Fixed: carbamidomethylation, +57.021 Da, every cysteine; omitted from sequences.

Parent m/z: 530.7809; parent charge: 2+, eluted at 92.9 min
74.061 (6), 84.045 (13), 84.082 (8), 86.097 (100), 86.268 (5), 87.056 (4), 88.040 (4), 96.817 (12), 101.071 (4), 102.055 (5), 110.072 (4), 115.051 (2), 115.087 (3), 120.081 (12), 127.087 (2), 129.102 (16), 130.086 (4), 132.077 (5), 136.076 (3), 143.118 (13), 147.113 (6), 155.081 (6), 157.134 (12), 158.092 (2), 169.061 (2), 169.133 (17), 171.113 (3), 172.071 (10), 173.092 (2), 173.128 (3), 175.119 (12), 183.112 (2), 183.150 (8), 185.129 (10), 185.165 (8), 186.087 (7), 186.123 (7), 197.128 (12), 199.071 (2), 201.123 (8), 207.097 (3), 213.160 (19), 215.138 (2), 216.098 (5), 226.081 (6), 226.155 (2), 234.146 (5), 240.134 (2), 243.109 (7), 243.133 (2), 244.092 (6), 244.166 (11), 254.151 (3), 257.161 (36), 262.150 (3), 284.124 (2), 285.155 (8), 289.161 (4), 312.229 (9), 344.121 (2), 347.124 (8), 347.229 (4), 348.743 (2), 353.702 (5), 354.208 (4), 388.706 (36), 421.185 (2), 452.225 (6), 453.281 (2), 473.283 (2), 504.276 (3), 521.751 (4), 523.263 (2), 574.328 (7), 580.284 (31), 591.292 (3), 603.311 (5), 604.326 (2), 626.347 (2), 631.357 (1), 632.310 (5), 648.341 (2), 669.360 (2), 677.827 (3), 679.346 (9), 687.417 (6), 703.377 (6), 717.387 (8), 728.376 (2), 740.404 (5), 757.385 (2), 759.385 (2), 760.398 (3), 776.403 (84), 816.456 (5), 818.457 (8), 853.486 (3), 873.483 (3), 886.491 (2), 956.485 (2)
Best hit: NQMITANLR, confident, 99%
Modifications: none
Cleavages seen: 5 of 8
Observed mass: 1059.547 Da
Residues whose order the peaks leave open: N1-Q2, A6-L8
Annotated peaks: immonium T at 74.061, immonium Q-17 at 84.045, immonium L/I at 86.097, a1 at 87.056, immonium Q at 101.071, y1-17 at 158.092, y1 at 175.119, b2-17 at 226.081, b2 at 243.109, y4 at 473.283, y5 at 574.328, y6 at 687.417, y7 at 818.457

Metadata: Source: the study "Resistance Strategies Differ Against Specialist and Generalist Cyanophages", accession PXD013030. Sample conditions: organism: Synechococcus; treatment: uninfected. The peptides come from proteins digested with trypsin. Mass spectrometer: Q Exactive. Fragmentation method: HCD.